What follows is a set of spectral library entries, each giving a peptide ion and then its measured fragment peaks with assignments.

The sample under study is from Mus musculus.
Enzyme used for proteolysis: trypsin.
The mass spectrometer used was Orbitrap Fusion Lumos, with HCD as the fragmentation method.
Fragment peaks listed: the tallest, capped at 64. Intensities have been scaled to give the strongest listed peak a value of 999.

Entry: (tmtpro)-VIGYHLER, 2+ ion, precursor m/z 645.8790
(110.071,124) "imm. H"
(175.119,261) "y1"
(178.053,47)
(178.255,26)
(178.265,54)
(210.026,118)
(230.171,68)
(232.177,74)
(251.150,46)
(304.161,36) "y2"
(305.215,71) "whole tag"
(376.288,70) "a1"
(404.283,156) "b1"
(417.245,29) "y3"
(423.761,53)
(437.759,224) "b5^2"
(451.320,62)
(471.236,30) "internal-IGYH"
(494.302,37) "b6^2"
(499.302,25)
(517.368,53) "b2"
(537.278,44) "y4-NH3"
(552.369,42)
(554.302,45) "y4"
(558.823,65) "b7^2"
(574.388,71) "b3"
(592.336,117)
(615.862,38)
(636.873,33) "p-H2O^2"
(637.366,127) "p-NH3^2"
(653.416,50)
(709.460,58) "a4"
(714.371,32)
(717.370,28) "y5"
(737.453,190) "b4"
(752.484,37)
(774.388,79) "y6"
(846.520,28) "a5"
(870.446,26) "y7-NH3"
(874.511,77) "b5"
(887.473,191) "y7"
(888.008,81)
(888.508,138)
(891.015,95)
(956.504,44)
(957.497,45)
(962.518,35)
(986.538,52)
(987.596,35) "b6"
(1024.538,41)
(1059.584,57)
(1061.591,50)
(1070.585,31)
(1071.585,33)
(1112.595,46)
(1113.590,151)
(1116.641,52) "b7"
(1118.607,75)
(1130.614,999)
(1134.616,68)
(1135.633,204)
(1136.631,788)
(1159.612,94)
(1164.625,39)
Probability correct: 0.99